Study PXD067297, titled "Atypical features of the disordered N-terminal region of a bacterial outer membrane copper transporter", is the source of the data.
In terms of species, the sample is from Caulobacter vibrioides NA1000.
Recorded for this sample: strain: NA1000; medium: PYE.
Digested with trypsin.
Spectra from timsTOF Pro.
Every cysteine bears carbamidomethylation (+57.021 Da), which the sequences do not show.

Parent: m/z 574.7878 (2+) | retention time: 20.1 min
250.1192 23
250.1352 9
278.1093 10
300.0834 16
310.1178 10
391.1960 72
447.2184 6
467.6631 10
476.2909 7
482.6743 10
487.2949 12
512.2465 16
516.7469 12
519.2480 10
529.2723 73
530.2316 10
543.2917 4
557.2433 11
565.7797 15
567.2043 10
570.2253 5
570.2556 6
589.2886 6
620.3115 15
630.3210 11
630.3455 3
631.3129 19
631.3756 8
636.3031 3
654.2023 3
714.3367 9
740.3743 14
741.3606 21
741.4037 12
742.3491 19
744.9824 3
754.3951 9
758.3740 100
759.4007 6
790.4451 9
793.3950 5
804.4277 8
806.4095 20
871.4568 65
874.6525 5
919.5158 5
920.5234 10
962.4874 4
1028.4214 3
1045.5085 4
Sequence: NYIQTPQER
Probability: 95%
Also possible: none
Modified residues: none; Chemical formula: C49H77N15O17; Precursor mass error: -1.0 ppm; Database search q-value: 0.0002; From protein: TonB-dependent receptor (CCNA_02910, A0A0H3CBS1); Location: 304-312; Taxon: Caulobacter vibrioides; Measured neutral mass: 1147.561 Da
Peaks accounted for:
- a2+, 250.12
- b2+, 278.11
- b3+, 391.20
- y4-NH3+, 512.25
- b4+, 519.25
- y4+, 529.27
- p-H2O++, 565.78
- b5+, 620.31
- y5+, 630.32
- y6-H2O+, 740.37
- y6-NH3+, 741.36
- y6+, 758.37
- y7+, 871.46